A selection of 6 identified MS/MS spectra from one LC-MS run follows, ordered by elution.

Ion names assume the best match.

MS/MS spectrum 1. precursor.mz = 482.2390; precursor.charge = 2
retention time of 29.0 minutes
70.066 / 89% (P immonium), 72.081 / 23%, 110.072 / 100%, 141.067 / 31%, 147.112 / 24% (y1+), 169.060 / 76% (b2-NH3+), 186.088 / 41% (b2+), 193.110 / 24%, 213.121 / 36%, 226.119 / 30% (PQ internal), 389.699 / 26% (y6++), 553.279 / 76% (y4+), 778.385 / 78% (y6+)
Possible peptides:
  ANPQMFQK - fairly confident

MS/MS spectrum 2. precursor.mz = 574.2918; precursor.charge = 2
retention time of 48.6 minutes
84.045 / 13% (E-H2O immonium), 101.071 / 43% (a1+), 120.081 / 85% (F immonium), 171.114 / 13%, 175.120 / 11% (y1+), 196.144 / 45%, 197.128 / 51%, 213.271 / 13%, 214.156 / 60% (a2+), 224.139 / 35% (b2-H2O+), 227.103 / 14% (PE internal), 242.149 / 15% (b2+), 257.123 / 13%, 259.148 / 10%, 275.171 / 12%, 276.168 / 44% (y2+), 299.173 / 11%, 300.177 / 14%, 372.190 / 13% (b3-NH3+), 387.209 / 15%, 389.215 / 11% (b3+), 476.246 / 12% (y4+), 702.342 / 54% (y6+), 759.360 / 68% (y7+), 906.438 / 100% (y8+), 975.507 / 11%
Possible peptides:
  QLFGPEAETR - confident

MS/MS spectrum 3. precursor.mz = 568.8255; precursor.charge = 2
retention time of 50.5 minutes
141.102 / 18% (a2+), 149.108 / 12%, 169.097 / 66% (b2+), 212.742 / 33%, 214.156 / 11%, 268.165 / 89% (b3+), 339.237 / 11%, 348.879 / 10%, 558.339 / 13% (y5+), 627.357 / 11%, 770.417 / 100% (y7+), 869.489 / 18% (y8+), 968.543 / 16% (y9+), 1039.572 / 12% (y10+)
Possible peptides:
  PAVVPDAALQR - fairly confident

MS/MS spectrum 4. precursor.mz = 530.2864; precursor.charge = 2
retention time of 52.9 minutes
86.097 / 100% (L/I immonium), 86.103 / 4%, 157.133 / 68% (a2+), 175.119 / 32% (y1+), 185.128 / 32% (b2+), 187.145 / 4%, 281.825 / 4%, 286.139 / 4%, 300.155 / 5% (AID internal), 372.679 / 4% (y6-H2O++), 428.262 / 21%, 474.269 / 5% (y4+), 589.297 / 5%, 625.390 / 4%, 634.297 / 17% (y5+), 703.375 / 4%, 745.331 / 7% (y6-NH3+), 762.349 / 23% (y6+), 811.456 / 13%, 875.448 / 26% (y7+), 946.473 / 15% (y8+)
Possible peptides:
  LAIQC(cam)AIDR - confident

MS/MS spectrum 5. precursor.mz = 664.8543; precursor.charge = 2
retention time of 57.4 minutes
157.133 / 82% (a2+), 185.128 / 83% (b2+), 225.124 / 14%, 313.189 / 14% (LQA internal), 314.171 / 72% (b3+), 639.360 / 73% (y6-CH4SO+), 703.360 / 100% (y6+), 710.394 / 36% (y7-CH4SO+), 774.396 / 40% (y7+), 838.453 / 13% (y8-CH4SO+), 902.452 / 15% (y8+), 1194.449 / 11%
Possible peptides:
  ALELQAPGVM(ox)QR - fairly confident

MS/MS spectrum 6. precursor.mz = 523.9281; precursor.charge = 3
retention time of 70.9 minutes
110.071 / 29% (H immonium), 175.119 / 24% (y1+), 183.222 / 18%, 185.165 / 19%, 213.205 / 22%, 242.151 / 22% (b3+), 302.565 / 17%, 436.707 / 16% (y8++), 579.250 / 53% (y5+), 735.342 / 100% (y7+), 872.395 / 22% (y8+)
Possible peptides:
  AGIVDLEHGVMASDR - fairly confident

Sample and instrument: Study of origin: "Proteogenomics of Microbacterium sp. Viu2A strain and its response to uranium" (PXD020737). In terms of species, the sample is from Microbacterium sp. The sample: strain: Viu2A. Cleavage enzyme: trypsin. Note that the instrument was Q Exactive HF.